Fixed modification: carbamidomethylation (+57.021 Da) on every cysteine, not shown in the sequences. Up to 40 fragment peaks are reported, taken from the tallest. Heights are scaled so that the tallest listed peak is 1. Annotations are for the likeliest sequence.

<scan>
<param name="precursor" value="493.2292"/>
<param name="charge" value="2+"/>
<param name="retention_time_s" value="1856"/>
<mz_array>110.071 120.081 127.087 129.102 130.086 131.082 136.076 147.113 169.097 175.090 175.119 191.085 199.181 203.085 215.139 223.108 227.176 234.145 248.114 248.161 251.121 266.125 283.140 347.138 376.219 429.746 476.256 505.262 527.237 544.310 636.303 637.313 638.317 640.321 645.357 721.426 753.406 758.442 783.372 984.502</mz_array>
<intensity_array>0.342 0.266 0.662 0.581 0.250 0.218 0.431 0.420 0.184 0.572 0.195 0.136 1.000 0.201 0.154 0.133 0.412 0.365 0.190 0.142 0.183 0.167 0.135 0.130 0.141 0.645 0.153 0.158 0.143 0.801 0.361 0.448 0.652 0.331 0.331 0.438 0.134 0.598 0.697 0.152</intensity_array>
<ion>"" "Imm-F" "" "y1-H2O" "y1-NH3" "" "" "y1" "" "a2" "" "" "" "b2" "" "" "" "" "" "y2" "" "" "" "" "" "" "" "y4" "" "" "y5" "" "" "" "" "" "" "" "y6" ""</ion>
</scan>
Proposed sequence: AMFMQETK
Confidence: 0.98
Modified residues: none; Theoretical neutral mass: 984.4409 Da; Precursor error: +3.0 ppm; Explained intensity: 27%; Bond coverage: 5 of 7; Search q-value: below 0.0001; Source protein: Formate dehydrogenase, subunit alpha FdhA (fdhA2, A0AA86E0M0); Position in protein: 571-578; Taxon: Sulfurospirillum multivorans; Neutral mass: 984.444 Da
Probable second peptide in the scan: LIITPATQK, charge 2, m/z 492.81; its peaks: b2 227.176 | y3 376.219 | y5 544.310 | y6 645.357 | y7 758.442

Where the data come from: Organisms in this study: Sulfurospirillum multivorans and Sulfurospirillum cavolei NBRC 109482. Proteolysis was carried out with trypsin. Acquisition: HCD on Orbitrap Fusion.